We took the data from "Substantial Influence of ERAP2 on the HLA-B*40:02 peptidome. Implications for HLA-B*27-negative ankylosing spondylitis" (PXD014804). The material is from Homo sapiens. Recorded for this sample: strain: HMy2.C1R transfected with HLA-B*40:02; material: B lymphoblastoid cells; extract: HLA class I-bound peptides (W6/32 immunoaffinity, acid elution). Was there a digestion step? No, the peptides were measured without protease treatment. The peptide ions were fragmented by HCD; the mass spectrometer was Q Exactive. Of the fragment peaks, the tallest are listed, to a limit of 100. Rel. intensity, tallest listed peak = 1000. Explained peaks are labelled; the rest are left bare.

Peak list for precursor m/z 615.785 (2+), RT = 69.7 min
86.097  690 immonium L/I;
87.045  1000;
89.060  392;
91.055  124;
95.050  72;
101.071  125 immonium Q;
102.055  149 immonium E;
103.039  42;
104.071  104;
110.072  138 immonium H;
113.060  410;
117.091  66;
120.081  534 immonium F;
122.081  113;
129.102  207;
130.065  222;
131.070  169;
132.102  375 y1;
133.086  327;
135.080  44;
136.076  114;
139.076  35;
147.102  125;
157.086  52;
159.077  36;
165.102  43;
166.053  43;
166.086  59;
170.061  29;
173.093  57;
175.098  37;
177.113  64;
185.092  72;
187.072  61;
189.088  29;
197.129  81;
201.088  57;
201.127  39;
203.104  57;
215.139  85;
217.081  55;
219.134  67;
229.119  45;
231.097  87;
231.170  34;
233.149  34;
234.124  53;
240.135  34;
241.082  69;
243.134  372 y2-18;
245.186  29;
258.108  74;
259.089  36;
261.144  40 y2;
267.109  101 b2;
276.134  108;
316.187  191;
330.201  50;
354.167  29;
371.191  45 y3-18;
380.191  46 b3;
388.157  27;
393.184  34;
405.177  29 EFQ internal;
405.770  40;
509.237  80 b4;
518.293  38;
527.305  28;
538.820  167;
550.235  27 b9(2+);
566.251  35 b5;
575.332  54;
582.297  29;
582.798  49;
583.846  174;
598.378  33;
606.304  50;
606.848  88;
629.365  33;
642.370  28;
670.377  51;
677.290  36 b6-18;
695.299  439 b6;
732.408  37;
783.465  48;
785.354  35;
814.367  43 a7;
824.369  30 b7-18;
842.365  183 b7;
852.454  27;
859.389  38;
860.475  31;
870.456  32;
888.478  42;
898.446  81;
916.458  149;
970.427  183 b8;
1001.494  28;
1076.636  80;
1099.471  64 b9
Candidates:
- HELEGEFQEL, 99%
Modifications: none
Calculated monoisotopic mass: 1229.5564 Da
Intensity explained: 35%
Taxon: Homo sapiens
Neutral mass: 1229.555 Da
Order not fixed by the main ion series: H1-E2